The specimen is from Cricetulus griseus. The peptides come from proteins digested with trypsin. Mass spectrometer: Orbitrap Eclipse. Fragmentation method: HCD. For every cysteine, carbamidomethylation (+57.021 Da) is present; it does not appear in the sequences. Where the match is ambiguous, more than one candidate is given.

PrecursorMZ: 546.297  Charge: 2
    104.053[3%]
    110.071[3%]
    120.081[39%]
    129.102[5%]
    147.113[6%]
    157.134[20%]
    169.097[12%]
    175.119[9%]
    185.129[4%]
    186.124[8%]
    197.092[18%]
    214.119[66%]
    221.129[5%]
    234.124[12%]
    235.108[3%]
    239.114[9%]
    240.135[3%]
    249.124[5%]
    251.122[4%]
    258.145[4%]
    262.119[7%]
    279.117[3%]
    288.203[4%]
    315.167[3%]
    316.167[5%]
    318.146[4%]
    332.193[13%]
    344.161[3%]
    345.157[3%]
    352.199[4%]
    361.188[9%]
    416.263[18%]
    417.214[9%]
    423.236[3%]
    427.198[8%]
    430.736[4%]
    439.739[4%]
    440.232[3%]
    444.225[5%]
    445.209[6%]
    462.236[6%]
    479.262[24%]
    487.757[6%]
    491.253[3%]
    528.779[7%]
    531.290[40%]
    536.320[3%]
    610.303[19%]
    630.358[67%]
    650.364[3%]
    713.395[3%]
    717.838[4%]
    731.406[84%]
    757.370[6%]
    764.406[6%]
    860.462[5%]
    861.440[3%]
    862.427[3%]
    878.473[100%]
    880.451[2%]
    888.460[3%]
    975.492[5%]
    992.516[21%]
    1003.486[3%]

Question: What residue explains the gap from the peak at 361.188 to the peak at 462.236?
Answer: The step is 101.048; threonine (T) has residue mass 101.048 and matches it.

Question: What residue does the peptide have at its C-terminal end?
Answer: R, arginine.

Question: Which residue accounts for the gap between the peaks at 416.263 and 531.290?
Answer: Observed difference: 115.027. Matching residue: aspartate (D). Residue mass: 115.027.

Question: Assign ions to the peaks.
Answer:
y1+ +R: 175.119
y2+ +I: 288.203
y3+ +Q: 416.263
y4+ +D: 531.290
y5+ +V: 630.358
y6+ +T: 731.406
y7+ +F: 878.473
y7++: 439.739
y8+ +N: 992.516
b2+ +VN: 214.119
b3+ +F: 361.188
b4+ +T: 462.236
y6-H2O+: 713.395
y7-H2O+: 860.462
y7-NH3+: 861.440
y7-H2O++: 430.736
y8-NH3+: 975.492
y8-H2O++: 487.757
b2-NH3+: 197.092
b3-NH3+: 344.161
b4-H2O+: 444.225
b4-NH3+: 445.209
a2+: 186.124
int FT-CO: 221.129
int NF-CO: 234.124
int FT: 249.124
int NF: 262.119
immonium F: 120.081

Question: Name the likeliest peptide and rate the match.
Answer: VNFTVDQIR (0.99)
Probable second peptide in the scan: AITHLNNNFMFGQK/3 at m/z 545.61, with y1+ 147.113, b2+ 185.129, y3+ 332.193, b4+ 423.236, y4+ 479.262, b5+ 536.320, y5+ 610.303, b6+ 650.364, y6+ 757.370, b7+ 764.406